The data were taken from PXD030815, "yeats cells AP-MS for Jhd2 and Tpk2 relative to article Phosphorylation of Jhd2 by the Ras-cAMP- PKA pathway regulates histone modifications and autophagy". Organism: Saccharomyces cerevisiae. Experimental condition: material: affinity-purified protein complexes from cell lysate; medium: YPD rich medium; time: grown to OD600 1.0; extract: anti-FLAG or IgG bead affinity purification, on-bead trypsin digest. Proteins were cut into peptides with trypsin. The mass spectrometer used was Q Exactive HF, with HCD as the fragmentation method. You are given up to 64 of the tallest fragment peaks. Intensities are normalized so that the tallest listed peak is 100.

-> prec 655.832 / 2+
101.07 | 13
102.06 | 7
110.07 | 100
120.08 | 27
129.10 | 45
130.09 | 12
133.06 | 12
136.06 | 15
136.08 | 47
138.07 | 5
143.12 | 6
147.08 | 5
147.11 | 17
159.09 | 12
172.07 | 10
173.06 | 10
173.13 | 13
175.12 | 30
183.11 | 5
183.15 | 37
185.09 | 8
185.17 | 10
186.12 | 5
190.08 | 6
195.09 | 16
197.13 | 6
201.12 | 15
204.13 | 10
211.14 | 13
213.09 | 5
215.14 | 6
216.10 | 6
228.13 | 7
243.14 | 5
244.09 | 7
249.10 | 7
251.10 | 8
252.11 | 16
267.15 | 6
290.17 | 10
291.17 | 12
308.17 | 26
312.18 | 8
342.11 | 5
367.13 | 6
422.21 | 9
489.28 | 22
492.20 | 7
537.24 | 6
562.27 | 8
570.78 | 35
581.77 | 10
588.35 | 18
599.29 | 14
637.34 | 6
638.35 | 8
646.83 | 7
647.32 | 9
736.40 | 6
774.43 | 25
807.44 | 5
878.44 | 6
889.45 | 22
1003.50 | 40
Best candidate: LGHNDWVSQVR 0.99
Bond coverage: 8 of 10
Protein match: Small ribosomal subunit protein RACK1 (ASC1, P38011)
Location: 145-155
Taxon: Saccharomyces cerevisiae
Interpreted peaks:
Q immonium	101.07
H immonium	110.07
a2	143.12
W immonium	159.09
y1	175.12
int. GH	195.09
int. SQ	216.10
int. QV	228.13
int. HN	252.11
b3	308.17
int. HND	367.13
b4	422.21
y4	489.28
b5	537.24
y9-NH3^2	562.27
y9^2	570.78
y5	588.35
y10^2	599.29
precursor-H2O^2	646.83
precursor-NH3^2	647.32
y6	774.43
y7	889.45
y8	1003.50